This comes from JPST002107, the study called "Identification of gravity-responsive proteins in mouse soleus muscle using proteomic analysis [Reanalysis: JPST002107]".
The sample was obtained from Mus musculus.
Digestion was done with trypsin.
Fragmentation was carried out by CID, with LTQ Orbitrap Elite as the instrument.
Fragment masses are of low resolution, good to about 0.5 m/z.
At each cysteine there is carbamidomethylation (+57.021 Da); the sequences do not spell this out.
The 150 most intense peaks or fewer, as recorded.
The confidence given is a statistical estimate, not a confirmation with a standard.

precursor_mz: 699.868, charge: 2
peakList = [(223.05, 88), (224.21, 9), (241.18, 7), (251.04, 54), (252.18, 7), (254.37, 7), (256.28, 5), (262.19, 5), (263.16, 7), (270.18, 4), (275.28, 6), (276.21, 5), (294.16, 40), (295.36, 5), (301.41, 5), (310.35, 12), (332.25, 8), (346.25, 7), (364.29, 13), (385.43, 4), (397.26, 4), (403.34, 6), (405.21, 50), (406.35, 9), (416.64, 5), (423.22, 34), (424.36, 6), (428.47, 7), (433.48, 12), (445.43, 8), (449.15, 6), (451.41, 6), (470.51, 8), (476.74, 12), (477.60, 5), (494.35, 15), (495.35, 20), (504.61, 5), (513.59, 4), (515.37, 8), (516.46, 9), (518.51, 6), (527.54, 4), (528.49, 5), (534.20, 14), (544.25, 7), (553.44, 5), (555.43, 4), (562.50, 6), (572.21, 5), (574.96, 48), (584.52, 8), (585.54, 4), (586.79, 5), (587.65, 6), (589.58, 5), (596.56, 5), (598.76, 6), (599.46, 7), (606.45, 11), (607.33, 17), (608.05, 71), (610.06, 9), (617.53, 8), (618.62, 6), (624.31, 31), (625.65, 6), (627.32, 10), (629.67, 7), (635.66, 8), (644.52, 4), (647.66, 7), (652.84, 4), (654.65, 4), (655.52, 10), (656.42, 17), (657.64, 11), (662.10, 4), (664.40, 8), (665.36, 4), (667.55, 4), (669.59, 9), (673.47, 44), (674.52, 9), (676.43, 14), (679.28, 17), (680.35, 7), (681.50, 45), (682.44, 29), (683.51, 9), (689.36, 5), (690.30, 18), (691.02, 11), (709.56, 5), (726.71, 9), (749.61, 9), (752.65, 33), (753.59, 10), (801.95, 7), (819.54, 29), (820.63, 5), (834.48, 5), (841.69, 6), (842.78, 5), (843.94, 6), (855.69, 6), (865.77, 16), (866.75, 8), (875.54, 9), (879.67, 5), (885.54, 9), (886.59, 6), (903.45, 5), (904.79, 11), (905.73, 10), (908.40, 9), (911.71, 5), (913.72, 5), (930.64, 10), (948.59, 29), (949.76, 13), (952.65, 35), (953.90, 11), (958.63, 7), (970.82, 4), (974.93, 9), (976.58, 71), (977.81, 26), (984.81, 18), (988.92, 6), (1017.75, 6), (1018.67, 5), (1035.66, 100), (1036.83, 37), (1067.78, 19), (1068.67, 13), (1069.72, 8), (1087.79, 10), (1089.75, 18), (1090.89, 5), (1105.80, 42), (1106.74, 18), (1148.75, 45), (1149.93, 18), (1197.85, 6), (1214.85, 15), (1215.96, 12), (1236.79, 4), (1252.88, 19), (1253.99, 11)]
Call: AIFDSLKENAYK
Est. probability: 0.99
PTMs: none
Matched intensity: 21%
Bonds covered: 9 of 11
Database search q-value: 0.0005
Protein match: Ankyrin repeat domain-containing protein 1 (Ankrd1, Q9CR42)
Location: 301-312
Residues whose order the peaks leave open: A1-I2, N9-A10
Ions assigned:
mz,ion
310.35,y2
332.25,b3
364.29,y3-NH3
433.48,y7^2+
495.35,y4
516.46,b5-H2O
606.45,y5-H2O
608.05,y10^2+
624.31,y5
691.02,p-H2O^2+
752.65,y6
753.59,y6 13C
865.77,y7
866.75,y7 13C
904.79,b8
952.65,y8
1067.78,y9
1068.67,y9 13C
1089.75,b10
1090.89,b10 13C
1214.85,y10
1215.96,y10 13C
1252.88,b11
1253.99,b11 13C